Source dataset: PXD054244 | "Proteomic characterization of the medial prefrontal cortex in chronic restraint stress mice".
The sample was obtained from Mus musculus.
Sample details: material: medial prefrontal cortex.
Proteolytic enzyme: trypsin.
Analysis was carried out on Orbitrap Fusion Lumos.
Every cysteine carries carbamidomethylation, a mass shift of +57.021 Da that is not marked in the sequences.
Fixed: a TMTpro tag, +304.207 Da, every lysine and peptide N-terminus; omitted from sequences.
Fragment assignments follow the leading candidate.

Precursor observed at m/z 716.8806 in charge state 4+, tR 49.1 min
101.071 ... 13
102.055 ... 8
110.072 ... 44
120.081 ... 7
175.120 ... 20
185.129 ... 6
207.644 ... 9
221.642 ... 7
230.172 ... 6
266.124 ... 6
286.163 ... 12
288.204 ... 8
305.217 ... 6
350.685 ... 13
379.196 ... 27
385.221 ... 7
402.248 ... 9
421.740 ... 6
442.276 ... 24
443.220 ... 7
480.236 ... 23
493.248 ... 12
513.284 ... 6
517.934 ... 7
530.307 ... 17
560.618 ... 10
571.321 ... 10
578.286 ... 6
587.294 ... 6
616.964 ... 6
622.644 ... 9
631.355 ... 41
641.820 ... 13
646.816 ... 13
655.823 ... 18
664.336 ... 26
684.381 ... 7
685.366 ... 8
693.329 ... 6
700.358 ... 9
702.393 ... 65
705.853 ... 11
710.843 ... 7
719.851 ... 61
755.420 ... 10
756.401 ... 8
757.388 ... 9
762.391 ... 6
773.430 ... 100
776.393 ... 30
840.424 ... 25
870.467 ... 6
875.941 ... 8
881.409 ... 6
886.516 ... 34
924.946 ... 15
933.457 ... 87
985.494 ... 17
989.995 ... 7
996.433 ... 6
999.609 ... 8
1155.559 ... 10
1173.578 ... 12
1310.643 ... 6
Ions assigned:
175.120  y(1)+
288.204  y(2)+
402.248  y(3)+
530.307  y(4)+
631.355  y(5)+
702.393  y(6)+
773.430  y(7)+
886.516  y(8)+
999.609  y(9)+
442.276  b(1)+
221.642  b(1)++
571.321  b(2)+
286.163  b(2)++
700.358  b(3)+
350.685  b(3)++
757.388  b(4)+
379.196  b(4)++
870.467  b(5)+
985.494  b(6)+
493.248  b(6)++
1173.578  b(8)+
587.294  b(8)++
1310.643  b(9)+
655.823  b(9)++
719.851  b(10)++
480.236  b(10)+++
776.393  b(11)++
517.934  b(11)+++
840.424  b(12)++
560.618  b(12)+++
875.941  b(13)++
933.457  b(14)++
622.644  b(14)+++
989.995  b(15)++
385.221  y(3)-NH3+
513.284  y(4)-NH3+
684.381  y(6)-H2O+
685.366  y(6)-NH3+
755.420  y(7)-H2O+
756.401  y(7)-NH3+
1155.559  b(8)-H2O+
578.286  b(8)-H2O++
646.816  b(9)-H2O++
710.843  b(10)-H2O++
924.946  b(14)-NH3++
185.129  int LA
266.124  int HQ
101.071  imm Q
102.055  imm E
110.072  imm H
305.217  intact tag
First choice: HEEGLDTSHQLQADILAATQNLR - secure, 99%
Mods: only the fixed ones
Elemental formula: C115[13C]7H199N35[15N]2O42
Monoisotopic mass: 2863.4749 Da
Precursor error: +6.4 ppm
Bonds covered: 21 of 22
Protein: Transmembrane protein 119 (Tmem119, Q8R138)
Protein positions: 157-179
Protein's organism: Mus musculus
Observed mass: 2863.493 Da
Order not fixed by the main ion series: T7-S8